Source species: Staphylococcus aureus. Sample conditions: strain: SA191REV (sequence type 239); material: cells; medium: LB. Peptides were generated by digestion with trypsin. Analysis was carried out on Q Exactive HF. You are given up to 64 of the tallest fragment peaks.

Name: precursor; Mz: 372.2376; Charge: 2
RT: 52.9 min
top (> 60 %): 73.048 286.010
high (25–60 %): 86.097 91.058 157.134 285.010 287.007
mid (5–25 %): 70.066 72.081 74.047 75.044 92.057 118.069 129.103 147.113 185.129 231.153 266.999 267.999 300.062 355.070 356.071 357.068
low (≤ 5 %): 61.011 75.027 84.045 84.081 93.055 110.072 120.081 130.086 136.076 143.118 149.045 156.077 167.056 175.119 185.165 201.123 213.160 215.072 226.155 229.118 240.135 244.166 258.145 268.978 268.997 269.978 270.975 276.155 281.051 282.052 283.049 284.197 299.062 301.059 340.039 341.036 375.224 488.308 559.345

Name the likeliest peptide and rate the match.
ALALVEK
Est. probability: 0.85
Not ruled out: AIALVEK (0.10)
I/L variants: identical fragment masses.

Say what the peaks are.
147.11 → y1+
276.16 → y2+
375.22 → y3+
488.31 → y4+
559.35 → y5+
185.13 → b2+
129.10 → y1-H2O+
130.09 → y1-NH3+
258.15 → y2-H2O+
157.13 → a2+
72.08 → imm V
84.05 → imm E-H2O
84.08 → imm K-NH3
86.10 → imm L/I

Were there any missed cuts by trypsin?
None were missed.

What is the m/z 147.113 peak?
The annotation at m/z 147.113 is y1+, which stands for the last residue (K), charge 1+.

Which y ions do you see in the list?
y1, y2, y3, y4 and y5.